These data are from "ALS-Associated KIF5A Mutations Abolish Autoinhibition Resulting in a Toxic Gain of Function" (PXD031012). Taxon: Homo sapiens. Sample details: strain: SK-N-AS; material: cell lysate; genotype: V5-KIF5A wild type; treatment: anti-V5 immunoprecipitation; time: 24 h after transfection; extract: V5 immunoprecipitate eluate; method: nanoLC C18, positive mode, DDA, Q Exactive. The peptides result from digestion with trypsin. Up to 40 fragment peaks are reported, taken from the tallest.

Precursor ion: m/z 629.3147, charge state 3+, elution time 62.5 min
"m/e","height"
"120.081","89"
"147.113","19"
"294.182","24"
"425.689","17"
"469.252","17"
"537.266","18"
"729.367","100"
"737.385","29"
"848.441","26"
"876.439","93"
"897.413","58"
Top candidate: RPNTPYFIC(cam)SIQDFK
Estimated confidence: high
Next best: nothing close
Modified residues: carbamidomethylation on C9
Formula: C86H128N22O24S
Bonds covered: 8 of 14
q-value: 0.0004
Species: Homo sapiens
Measured neutral mass: 1884.922 Da
Order taken from the database: R1-T4, P5-Y6, S10-I11, Q12-D13
Annotated peaks: immonium F 120.081 | y(1) 147.113 | y(2) 294.182 | b(4) 469.252 | y(4) 537.266 | b(6) 729.367 | y(6) 737.385 | a(7) 848.441 | b(7) 876.439 | y(7) 897.413